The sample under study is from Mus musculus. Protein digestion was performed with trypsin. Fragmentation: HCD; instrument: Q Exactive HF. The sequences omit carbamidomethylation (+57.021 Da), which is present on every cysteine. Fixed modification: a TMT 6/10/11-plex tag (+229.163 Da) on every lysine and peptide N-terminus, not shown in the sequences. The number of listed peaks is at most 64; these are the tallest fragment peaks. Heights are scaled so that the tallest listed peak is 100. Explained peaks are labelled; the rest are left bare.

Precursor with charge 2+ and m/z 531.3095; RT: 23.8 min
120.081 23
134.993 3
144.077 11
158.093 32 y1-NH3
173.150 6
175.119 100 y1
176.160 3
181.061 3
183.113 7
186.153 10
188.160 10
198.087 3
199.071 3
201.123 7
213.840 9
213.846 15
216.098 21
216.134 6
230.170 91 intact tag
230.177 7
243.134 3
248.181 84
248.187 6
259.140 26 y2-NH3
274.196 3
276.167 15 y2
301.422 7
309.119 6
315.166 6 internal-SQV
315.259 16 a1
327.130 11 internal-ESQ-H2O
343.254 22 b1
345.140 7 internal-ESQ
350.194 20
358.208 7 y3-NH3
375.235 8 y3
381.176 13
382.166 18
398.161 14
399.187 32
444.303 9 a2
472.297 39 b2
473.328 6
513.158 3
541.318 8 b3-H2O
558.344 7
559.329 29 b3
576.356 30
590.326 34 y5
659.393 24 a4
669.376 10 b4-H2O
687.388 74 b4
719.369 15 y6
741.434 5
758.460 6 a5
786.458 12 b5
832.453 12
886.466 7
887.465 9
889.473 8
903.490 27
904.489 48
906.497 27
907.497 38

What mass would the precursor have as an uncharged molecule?
1060.604 Da, which is the difference m/z − 1.00728 multiplied by 2.

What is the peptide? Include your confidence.
LESQVTR [90%]

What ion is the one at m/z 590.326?
At m/z 590.326 the ion is y5, which denotes the last 5 residues (SQVTR), charge 1+.